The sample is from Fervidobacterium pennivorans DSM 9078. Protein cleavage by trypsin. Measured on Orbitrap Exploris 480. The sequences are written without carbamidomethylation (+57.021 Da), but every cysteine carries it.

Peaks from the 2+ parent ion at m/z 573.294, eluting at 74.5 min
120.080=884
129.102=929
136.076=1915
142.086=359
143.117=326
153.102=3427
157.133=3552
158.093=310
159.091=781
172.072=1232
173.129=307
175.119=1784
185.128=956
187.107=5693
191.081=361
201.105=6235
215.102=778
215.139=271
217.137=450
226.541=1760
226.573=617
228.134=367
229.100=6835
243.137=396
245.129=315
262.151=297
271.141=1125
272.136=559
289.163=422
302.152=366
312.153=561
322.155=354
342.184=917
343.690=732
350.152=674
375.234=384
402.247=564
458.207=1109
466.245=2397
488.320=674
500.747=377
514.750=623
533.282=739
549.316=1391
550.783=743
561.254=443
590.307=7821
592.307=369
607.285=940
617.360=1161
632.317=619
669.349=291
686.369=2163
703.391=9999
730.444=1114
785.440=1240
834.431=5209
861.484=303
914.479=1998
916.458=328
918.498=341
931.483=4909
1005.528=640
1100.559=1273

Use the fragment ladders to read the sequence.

The neutral mass calculated from the precursor m/z 573.294 and charge 2+ is 1144.573 Da.

y series from the C-terminal end, starting value H2O + H+ (19.018):
y1 175.119: +156.101 = R
y2 289.163: +114.044 = N
y3 402.247: +113.084 = L/I
y4 533.282: +131.035 = M
y5 590.307: +57.025 = G
y6 703.391: +113.084 = L/I
y7 834.431: +131.040 = M
y8 931.483: +97.052 = P
What is left from the last y ion to MH+: 214.10 = a gap that could be D + V

b ladder from the N-terminus, baseline proton = 1.007:
b2 215.102: +214.095 = a gap that could be D + V
b3 312.153: +97.051 = P

Partial sequence: [214.095]PMLGMLNR. Any L could be I.

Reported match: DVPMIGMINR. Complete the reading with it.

DV accounts for the 214.095 gap (calc. 214.095).
Its calculated mass is 1144.573 Da, and the precursor gives 1144.573.

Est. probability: 99%
Matched peaks:
175.119 → y1
289.163 → y2
402.247 → y3
533.282 → y4
590.307 → y5
703.391 → y6
834.431 → y7
931.483 → y8
466.245 → y8^2
215.102 → b2
312.153 → b3
158.093 → y1-17
272.136 → y2-17
686.369 → y6-17
187.107 → a2
201.105 → int(PM-28)
217.137 → int(MI-28)
228.134 → int(IN)
229.100 → int(PM)
245.129 → int(MI)
302.152 → int(MIG)
342.184 → int(PMI)
Likely co-fragmented peptide: ALNGVYWEVHGGFLR (3+, m/z 573.30): b2 185.128, y5 549.316, y7 785.440, y8 914.479, y9 1100.559